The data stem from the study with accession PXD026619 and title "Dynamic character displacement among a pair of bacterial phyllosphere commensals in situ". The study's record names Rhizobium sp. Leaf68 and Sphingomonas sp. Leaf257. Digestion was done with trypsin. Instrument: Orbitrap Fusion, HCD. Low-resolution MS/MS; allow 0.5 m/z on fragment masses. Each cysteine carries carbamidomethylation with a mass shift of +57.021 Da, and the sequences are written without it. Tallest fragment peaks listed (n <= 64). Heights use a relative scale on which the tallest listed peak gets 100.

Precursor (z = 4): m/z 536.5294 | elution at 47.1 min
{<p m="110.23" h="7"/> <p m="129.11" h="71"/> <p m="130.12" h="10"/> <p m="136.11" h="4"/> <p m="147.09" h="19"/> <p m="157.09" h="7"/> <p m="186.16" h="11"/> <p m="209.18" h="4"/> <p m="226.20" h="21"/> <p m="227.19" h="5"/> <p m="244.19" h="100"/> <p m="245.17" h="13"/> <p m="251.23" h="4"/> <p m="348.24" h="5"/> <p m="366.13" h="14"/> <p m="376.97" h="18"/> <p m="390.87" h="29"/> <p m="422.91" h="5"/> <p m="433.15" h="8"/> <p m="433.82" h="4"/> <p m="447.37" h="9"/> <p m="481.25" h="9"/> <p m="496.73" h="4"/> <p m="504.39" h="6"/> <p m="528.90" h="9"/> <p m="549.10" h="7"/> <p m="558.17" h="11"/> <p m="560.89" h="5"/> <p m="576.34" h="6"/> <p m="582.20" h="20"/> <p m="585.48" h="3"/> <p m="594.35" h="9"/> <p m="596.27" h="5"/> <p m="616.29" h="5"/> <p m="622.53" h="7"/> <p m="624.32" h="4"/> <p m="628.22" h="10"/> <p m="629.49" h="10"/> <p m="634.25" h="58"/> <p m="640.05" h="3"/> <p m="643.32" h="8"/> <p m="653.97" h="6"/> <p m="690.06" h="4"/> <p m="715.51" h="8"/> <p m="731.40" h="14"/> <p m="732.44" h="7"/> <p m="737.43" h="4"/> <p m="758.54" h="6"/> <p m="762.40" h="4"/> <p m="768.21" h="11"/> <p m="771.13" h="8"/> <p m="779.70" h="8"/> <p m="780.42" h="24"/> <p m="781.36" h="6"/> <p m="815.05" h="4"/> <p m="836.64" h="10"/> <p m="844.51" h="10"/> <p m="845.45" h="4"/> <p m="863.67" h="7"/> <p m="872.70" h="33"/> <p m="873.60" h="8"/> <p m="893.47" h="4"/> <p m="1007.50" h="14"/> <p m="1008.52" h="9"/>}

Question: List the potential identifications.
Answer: GVGKEGDHIYLHLDHIDPK
Reliability: high, 99%

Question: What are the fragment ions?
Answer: y2 at 244.19, a2 or y1-18 at 129.11, b17^3+ at 634.25, b8^2+ or b11^3+ at 390.87, b8 at 780.42, y2-18 at 226.20, y1 at 147.09, b15^3+ at 558.17, a3 at 186.16, b14^2+ at 768.21, b15^2+ at 836.64, b9^2+ at 447.37, b10^2+ at 528.90, b7 at 643.32, b2 at 157.09, imm(H) at 110.23, b12^2+ at 653.97, b8 M+1 at 781.36, b8-18 at 762.40, imm(Y) at 136.11, b9 at 893.47, b11^2+ at 585.48